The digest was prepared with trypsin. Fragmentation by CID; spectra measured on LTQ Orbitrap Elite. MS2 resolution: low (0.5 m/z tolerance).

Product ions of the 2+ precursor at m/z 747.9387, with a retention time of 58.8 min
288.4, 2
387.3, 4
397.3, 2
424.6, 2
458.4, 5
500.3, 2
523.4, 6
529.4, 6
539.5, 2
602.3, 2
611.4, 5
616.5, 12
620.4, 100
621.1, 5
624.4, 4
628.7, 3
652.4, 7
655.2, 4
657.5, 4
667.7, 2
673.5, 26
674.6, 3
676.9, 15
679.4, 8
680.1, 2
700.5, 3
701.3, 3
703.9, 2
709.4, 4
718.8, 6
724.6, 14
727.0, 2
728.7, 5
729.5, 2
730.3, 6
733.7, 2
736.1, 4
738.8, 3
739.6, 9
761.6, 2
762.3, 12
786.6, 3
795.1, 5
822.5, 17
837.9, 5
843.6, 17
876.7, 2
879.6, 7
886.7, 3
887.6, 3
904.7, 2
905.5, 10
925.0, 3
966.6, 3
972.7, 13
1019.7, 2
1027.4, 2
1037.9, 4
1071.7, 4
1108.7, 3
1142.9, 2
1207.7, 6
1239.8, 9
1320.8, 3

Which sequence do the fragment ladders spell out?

The neutral mass of the precursor (m/z 747.9387, 2+) is 1493.863 Da.

The y series goes from the C-terminus, and its starting value is water plus a proton (19.018):
y2 288.4: +269.4 = a gap consistent with L/I + R
y3 387.3: +98.9 = V
y4 458.4: +71.1 = A
y5 529.4: +71.0 = A
y6 616.5: +87.1 = S
y7 673.5: +57.0 = G
y8 786.6: +113.1 = L/I
y9 843.6: +57.0 = G
y10 972.7: +129.1 = E
y11 1071.7: +99.0 = V
y12 1142.9: +71.2 = A
y13 1239.8: +96.9 = P
From the final y ion to the full peptide (MH+): 255.1 = a gap consistent with R + V

b series, N-terminal residue first, counted from a proton (1.007):
b? 523.4: +522.4 = an unresolved gap
b? 652.4: +129.0 = E
b? 709.4: +57.0 = G
b? 822.5: +113.1 = L/I
b? 879.6: +57.1 = G
b? 966.6: +87.0 = S
b? 1108.7: +142.1 = maybe A + A
b? 1207.7: +99.0 = V
b? 1320.8: +113.1 = L/I
What remains between the final b ion and the whole peptide (MH+, less water)? 156.1 = R

That gives [255.1]PAVEGLGSAAVLR; these steps do not settle the rest. Each L may be isoleucine.

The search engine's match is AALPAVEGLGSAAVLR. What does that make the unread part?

255.1: AAL, 255.158 by calculation
The whole peptide comes to 1493.857 Da, against 1493.863 measured.

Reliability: 0.99
Explained peaks:
288.4 y2
387.3 y3
458.4 y4
529.4 y5
616.5 y6
673.5 y7
786.6 y8
843.6 y9
972.7 y10
1071.7 y11
1142.9 y12
1239.8 y13
620.4 y13²⁺
676.9 y14²⁺
523.4 b6
652.4 b7
709.4 b8
822.5 b9
879.6 b10
966.6 b11
1108.7 b13
1207.7 b14
1320.8 b15
1019.7 b12-H2O
624.4 a7
674.6 y7 iso1